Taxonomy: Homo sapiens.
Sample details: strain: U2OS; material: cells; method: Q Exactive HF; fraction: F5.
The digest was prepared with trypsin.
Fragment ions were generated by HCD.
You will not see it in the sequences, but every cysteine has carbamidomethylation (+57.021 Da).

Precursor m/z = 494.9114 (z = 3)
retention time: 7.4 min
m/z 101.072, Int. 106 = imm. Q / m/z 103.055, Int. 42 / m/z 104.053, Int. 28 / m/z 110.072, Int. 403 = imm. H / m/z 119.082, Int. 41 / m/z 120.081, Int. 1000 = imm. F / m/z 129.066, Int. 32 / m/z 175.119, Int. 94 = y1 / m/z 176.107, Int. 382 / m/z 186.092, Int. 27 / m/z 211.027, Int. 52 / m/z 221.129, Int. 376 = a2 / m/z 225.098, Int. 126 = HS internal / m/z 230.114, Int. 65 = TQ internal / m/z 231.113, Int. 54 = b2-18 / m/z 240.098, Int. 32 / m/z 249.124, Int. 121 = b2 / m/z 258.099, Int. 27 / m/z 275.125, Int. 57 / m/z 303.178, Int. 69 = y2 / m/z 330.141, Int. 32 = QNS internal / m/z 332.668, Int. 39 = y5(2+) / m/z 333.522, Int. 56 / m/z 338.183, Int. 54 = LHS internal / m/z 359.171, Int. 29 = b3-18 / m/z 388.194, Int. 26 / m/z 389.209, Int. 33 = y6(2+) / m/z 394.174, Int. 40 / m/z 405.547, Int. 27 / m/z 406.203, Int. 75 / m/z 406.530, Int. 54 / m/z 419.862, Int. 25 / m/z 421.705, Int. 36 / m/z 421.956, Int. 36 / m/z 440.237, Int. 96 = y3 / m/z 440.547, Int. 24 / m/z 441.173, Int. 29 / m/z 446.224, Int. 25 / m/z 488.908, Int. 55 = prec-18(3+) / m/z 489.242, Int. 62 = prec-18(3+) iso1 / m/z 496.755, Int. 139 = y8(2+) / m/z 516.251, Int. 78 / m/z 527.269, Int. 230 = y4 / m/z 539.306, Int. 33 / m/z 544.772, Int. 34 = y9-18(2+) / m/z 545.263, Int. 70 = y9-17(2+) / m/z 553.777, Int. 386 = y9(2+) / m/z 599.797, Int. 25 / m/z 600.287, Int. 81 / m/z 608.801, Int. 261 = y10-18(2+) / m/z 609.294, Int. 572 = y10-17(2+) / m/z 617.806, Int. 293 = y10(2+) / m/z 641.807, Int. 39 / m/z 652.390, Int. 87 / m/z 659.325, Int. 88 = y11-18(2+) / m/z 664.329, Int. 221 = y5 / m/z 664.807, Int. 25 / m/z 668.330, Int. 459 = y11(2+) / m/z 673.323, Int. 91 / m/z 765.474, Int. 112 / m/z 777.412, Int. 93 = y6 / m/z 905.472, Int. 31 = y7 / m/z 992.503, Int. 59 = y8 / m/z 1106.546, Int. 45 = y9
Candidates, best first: {"FTQNSQLHSHQR": "99%"}
Modifications: none | Chemical formula: C62H95N23O20 | Bond coverage: 11 of 11 | Neutral mass: 1481.712 Da | Residues whose order the peaks leave open: none